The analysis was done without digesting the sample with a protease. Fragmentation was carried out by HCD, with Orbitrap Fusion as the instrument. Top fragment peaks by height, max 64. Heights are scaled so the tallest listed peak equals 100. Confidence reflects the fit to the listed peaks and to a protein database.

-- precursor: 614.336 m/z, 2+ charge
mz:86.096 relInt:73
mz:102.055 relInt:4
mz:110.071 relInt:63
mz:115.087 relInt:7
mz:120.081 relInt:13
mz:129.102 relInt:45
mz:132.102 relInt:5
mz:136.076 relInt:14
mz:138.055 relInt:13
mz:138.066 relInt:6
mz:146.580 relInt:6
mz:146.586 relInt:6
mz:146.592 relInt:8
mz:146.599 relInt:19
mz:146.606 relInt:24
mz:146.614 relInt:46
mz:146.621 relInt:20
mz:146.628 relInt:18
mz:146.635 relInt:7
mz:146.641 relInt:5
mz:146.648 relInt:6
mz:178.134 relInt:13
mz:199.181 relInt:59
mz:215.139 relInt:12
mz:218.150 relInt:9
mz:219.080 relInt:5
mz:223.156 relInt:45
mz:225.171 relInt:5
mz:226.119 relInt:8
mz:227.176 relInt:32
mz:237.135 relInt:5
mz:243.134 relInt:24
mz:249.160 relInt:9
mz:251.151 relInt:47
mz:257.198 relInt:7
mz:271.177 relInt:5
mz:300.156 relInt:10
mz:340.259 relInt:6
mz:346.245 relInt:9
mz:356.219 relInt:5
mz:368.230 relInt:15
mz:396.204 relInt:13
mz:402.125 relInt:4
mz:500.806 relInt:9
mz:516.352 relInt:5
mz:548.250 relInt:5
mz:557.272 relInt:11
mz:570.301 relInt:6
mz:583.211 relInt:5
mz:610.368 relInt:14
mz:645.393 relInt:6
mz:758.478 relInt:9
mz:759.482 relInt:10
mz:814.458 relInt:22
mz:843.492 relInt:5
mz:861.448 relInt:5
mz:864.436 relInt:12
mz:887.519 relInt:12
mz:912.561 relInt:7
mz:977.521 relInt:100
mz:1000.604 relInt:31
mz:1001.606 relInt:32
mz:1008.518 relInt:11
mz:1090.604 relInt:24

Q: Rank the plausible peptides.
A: {"HLYGFPQPRL": 0.99}

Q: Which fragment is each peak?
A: Imm-L/I = 86.096, Imm-H = 110.071, Imm-F = 120.081, y1 = 132.102, Imm-Y = 136.076, a2 = 223.156, int PQ = 226.119, b2 = 251.151, y2-NH3 = 271.177, y3-NH3 = 368.230, b3-H2O = 396.204, y5 = 610.368, y7 = 814.458, y8 = 977.521, y9 = 1090.604